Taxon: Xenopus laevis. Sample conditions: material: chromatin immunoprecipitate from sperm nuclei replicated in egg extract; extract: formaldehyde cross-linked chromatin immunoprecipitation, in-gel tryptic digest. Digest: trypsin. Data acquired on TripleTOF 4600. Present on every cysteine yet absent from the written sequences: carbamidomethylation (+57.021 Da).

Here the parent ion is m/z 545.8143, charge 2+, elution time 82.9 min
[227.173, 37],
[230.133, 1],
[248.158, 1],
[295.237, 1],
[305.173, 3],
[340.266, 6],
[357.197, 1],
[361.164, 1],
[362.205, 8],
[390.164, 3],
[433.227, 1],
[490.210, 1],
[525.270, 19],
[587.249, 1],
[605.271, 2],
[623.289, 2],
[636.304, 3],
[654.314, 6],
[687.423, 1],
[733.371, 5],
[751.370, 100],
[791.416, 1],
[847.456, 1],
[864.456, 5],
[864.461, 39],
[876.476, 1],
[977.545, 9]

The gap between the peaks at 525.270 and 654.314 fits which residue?
The spacing of 129.044 matches glutamate (E), whose residue mass is 129.043.

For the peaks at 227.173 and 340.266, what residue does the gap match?
With a residue mass of 113.084, leucine or isoleucine (L/I) matches the gap of 113.093.

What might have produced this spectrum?
ILLPEYGGTK
P(correct): 0.99

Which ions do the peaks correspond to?
227.17,b2
248.16,y2
340.27,b3
362.21,y4
525.27,y5
636.30,y6-H2O
654.31,y6
733.37,y7-H2O
751.37,y7
864.46,y8
977.55,y9

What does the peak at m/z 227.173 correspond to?
It is b2 at m/z 227.173: the first 2 residues (IL), charge 1+.

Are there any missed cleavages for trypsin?
None were missed.

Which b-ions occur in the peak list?
b2 and b3.